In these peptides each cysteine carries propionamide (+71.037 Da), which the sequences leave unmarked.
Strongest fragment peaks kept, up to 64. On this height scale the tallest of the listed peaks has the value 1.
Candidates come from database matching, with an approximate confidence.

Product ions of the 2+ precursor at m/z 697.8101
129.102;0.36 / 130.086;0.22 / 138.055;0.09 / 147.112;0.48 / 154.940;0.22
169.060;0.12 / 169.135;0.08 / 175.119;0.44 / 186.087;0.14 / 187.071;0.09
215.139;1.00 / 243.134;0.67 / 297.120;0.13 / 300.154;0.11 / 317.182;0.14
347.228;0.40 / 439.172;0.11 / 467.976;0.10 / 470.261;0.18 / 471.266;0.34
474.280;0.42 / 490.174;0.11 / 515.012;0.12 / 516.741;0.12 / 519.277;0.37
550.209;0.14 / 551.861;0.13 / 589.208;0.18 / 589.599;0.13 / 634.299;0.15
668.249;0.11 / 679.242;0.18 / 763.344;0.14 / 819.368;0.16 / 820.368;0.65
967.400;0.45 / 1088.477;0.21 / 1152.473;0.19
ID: LEGQM[+15.9949]GEDGN[+0.9840]SIK [almost certain]
Elemental formula: C55H91N15O25S
Error: +1.8 ppm
Backbone bonds with an ion: 9 of 12
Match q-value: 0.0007
Source protein: Neural cell adhesion molecule 1 (NCAM1, P13591)
Organism: Homo sapiens
Measured neutral mass: 1393.606 Da
Ions assigned:
147.112 → y1
347.228 → y3
519.277 → y5
634.299 → y6
763.344 → y7
820.368 → y8
967.400 → y9
1152.473 → y11
243.134 → b2
300.154 → b3
129.102 → y1-H2O
130.086 → y1-NH3
1088.477 → y11-CH4SO
215.139 → a2
169.060 → int EG-H2O
186.087 → int GQ
187.071 → int EG

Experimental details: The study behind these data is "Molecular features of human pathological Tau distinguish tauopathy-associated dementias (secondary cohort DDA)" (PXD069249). Sample origin: Homo sapiens. Brain homogenised, sarkosyl-insoluble fraction isolated, FASP digestion with trypsin, C18 desalting; nanoLC (120 min gradient, C18) on Q Exactive, label-free DDA with HCD. Sample details: material: brain tissue, Brodmann area 39; extract: sarkosyl-insoluble fraction; clinical group: corticobasal degeneration. The proteins had been digested by trypsin. MS instrument: Q Exactive HF | fragmentation: HCD.